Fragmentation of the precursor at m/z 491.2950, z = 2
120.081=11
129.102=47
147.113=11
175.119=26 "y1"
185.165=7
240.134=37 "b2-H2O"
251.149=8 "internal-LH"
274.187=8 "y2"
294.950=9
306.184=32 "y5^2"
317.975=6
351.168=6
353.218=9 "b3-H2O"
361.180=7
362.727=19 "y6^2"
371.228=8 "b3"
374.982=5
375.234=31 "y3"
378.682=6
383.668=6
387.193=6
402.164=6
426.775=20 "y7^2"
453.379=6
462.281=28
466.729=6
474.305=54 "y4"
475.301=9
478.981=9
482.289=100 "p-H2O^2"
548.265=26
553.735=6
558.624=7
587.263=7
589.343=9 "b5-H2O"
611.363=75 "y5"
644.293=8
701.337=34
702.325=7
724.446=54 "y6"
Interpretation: EKLHVTVR [0.99]
Modifications: none | Precursor error: -1.3 ppm | Cleavages seen: 7 of 7 | Species: Homo sapiens | Observed mass: 980.575 Da | Order not shown by the fragments: none

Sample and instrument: Organism(s): Homo sapiens. Ions fragmented via HCD.